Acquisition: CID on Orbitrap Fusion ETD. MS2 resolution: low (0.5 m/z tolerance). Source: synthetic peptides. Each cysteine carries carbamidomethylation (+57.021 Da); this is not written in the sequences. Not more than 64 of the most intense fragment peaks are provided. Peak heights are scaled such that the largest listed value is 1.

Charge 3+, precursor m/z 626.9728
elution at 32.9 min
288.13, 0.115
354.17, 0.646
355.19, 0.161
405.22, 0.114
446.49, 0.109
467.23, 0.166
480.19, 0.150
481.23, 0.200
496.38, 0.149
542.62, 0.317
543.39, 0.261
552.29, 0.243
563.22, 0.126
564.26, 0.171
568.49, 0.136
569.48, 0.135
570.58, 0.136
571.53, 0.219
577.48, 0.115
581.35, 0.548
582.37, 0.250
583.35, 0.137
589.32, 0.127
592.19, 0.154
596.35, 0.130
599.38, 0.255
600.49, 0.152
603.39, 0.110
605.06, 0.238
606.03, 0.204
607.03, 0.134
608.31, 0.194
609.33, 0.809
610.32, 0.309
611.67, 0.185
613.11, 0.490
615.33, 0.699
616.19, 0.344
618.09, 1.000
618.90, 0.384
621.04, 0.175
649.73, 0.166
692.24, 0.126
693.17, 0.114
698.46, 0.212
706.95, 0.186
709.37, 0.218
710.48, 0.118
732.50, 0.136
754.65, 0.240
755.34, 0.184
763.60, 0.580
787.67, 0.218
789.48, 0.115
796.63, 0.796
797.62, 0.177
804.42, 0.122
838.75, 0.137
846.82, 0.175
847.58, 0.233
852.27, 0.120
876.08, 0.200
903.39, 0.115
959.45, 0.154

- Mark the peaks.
  y3 +PTH at 354.17; y4 +I at 467.23; y5 +N at 581.35; y6 +Q at 709.37; y8 +SY at 959.45; y8^2 at 480.19; y10^2 +FV at 603.39; y13^2 +EEK at 796.63; y14^2 +T at 846.82; b2 +WT at 288.13; b10^2 at 649.73; b11^2 +N at 706.95; b12^2 +I at 763.60; y3+i at 355.19; y5+i at 582.37; y6+i at 710.48

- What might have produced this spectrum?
  WTEEKFVSYQNIPTH
Match confidence: confident

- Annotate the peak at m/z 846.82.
  m/z 846.82 is y14^2: the last 14 residues (TEEKFVSYQNIPTH), charge 2+.